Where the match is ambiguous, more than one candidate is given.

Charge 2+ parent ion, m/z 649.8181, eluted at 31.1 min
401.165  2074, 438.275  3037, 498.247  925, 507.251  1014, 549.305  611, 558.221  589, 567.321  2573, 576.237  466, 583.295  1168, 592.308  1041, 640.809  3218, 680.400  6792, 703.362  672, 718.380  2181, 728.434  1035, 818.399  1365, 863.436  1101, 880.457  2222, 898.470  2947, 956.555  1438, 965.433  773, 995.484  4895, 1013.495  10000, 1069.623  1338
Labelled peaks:
438.275: y3
567.321: y4
680.400: y5
898.470: y6
1013.495: y7
507.251: y7^2+
592.308: y9^2+
401.165: b4
549.305: y4-18
880.457: y6-18
995.484: y7-18
498.247: y7-18^2+
583.295: y9-18^2+
640.809: p-18^2+
First choice: DGIDW[+31.9898]LEYKK, probability 0.90
Elemental formula: C59H87N13O20 | Theoretical neutral mass: 1297.6190 Da | Mass error: +2.0 ppm | Intensity explained: 80% | Backbone bonds with an ion: 6 of 9 | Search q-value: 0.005 | Observed mass: 1297.622 Da

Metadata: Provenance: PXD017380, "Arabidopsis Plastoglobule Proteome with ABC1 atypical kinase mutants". The material is from Arabidopsis thaliana. The sample: strain: Col-0; time: 2.5 weeks growth; medium: soil, 16 hour photoperiod. Protease for the digest: trypsin. Measurements were performed with Q Exactive as the instrument.